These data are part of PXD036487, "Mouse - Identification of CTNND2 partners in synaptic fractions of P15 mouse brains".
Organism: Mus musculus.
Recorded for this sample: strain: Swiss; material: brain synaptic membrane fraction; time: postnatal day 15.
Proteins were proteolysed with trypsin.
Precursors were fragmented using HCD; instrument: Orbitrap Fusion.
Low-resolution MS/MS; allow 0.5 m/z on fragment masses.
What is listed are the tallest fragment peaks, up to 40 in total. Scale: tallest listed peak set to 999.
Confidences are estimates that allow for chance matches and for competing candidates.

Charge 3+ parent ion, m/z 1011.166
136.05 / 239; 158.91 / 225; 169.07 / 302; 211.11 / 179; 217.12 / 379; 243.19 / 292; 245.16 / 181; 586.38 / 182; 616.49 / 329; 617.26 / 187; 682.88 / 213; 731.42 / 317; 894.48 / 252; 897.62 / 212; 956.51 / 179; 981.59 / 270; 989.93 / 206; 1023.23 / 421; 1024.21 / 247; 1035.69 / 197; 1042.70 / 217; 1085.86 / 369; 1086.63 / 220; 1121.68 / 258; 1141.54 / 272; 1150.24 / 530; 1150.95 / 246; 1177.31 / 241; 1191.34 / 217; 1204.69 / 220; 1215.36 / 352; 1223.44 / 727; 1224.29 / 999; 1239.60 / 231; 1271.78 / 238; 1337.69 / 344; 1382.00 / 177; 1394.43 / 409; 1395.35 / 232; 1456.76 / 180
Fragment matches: 616.49 y6 | 731.42 y7 +D | 894.48 y8 +Y | 981.59 y9 +S | 1239.60 y11 +EE | 1042.70 y18++ | 1085.86 y19++ +S | 1150.24 y20++ +Q | 1223.44 y21++ +F | 1394.43 y24++ +NQV | 245.16 b2 +IM | 586.38 b5 +NQV | 1150.95 b19++ | 217.12 a2 | 136.05 imm. Y
Best candidate: IMNQVFQSLRGEFELEESYDGGTILR - 90%
Modifications: none | Calculated mass: 3030.4757 Da | Backbone bonds with an ion: 10 of 25 | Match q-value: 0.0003 | Protein's organism: Mus musculus | Measured neutral mass: 3030.476 Da